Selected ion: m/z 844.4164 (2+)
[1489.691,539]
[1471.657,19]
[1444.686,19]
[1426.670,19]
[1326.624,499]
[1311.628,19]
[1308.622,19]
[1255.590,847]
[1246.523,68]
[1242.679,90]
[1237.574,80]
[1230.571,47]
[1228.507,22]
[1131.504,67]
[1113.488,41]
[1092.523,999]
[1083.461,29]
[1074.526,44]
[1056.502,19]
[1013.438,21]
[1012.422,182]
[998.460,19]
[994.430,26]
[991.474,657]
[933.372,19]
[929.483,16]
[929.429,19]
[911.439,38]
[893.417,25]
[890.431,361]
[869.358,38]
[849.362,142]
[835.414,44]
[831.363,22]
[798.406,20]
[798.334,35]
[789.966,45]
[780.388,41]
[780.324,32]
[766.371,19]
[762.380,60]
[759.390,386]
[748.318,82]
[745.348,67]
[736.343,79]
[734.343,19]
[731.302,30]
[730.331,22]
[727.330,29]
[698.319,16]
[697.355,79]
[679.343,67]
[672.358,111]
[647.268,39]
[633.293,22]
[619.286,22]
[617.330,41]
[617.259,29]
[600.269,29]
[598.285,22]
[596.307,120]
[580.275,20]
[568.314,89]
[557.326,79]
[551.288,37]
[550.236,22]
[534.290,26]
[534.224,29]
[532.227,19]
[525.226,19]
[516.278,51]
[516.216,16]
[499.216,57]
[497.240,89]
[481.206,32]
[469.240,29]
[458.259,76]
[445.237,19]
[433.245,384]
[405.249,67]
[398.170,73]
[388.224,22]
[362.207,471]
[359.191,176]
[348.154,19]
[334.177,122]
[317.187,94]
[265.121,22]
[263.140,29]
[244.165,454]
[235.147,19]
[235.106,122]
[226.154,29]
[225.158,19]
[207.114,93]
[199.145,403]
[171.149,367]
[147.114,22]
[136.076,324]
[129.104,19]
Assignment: VVYAYTTMSDVVDPK (prob. 99%)
Calculated monoisotopic mass: 1686.8175 Da; Error: +0.5 ppm; Explained intensity: 83%; Protein match: Pectinesterase (CEY00_Acc02758, A0A2R6RR27); Position in protein: 282-296; Organism: Actinidia chinensis; Observed mass: 1686.818 Da; Order taken from the database: none
Matched peaks: 129.104 = y1-H2O | 136.076 = imm. Y | 147.114 = y1 | 171.149 = a2 | 199.145 = b2 | 207.114 = int YA-CO | 226.154 = y2-H2O | 235.106 = int YA | 244.165 = y2 | 263.140 = int VY | 334.177 = int VYA | 359.191 = y3 | 362.207 = b3 | 398.170 = int YAY | 405.249 = a4 | 433.245 = b4 | 458.259 = y4 | 497.240 = int VYAY | 499.216 = int YAYT | 557.326 = y5 | 568.314 = a5 | 596.307 = b5 | 619.286 = y11-H2O^2 | 672.358 = y6 | 679.343 = b6-H2O | 697.355 = b6 | 736.343 = y13-H2O^2 | 745.348 = y13^2 | 759.390 = y7 | 780.388 = b7-H2O | 798.406 = b7 | 835.414 = precursor-H2O^2 | 890.431 = y8 | 911.439 = b8-H2O | 991.474 = y9 | 998.460 = b9-H2O | 1074.526 = y10-H2O | 1092.523 = y10 | 1113.488 = b10-H2O | 1131.504 = b10 | 1230.571 = b11 | 1237.574 = y11-H2O | 1255.590 = y11 | 1308.622 = y12-H2O | 1311.628 = b12-H2O | 1326.624 = y12 | 1426.670 = b13-H2O | 1489.691 = y13

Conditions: The sample comes from Actinidia chinensis. Sample conditions: material: extracellular vesicles from pollen; treatment: germinated pollen; medium: germination medium (10% sucrose, boric acid, calcium nitrate). The proteins underwent trypsin digestion. The experiment used TripleTOF 6600 as its mass spectrometer.